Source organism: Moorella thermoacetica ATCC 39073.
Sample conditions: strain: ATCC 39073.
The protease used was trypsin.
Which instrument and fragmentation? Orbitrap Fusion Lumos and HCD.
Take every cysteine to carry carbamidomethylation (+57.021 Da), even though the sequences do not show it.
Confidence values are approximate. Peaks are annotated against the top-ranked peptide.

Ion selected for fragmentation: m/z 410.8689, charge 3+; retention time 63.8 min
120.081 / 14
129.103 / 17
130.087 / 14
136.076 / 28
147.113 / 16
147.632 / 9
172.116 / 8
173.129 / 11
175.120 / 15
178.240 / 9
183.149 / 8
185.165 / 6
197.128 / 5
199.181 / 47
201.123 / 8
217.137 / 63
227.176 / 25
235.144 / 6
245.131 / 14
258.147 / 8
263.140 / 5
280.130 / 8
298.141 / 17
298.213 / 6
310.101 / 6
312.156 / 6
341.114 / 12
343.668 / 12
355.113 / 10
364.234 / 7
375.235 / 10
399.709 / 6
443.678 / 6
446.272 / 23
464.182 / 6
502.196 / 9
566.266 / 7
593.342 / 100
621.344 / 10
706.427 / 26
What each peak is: 147.113 = y1 +K; 566.266 = y9^2; 129.103 = y1-H2O; 130.087 = y1-NH3; 185.165 = a2; 136.076 = immonium Y
Possible peptides: {"VIYEVIDDVK with a calcium ion in place of two protons (+37.947 Da); the site is not settled": "40%"}